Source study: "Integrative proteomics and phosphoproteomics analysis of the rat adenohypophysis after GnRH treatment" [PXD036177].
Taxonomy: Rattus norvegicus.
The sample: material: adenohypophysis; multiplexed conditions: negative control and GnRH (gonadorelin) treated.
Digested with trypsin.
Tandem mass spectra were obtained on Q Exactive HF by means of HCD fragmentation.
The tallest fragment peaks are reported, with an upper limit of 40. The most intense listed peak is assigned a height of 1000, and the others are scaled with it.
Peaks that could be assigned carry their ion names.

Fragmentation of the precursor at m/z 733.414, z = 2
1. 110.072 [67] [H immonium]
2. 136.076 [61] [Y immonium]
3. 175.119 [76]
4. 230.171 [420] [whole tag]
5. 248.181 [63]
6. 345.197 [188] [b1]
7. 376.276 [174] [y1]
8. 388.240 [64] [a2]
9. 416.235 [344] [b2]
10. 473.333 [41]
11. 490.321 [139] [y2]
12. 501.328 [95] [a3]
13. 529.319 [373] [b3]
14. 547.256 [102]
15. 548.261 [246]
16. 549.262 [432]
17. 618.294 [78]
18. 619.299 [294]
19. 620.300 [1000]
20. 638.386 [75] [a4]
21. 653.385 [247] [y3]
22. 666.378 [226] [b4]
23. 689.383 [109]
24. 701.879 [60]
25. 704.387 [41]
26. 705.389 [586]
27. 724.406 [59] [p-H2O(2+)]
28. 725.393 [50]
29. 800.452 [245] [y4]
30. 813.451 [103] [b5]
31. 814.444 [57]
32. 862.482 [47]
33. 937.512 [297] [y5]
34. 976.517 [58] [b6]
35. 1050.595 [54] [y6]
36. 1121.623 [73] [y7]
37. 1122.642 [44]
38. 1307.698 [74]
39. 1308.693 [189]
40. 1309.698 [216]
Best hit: [TMT6plex]-DAIHFYNK[TMT6plex]
Probability: 0.99
PTMs: a TMT 6/10/11-plex tag on the N-terminus and a TMT 6/10/11-plex tag on K8 | Theoretical neutral mass: 1464.8131 Da | Cleavages seen: 7 of 7 | Protein: Stress-induced-phosphoprotein 1 (Stip1, O35814) | Residues: 318-325 | Taxon: Rattus norvegicus | Neutral mass: 1464.813 Da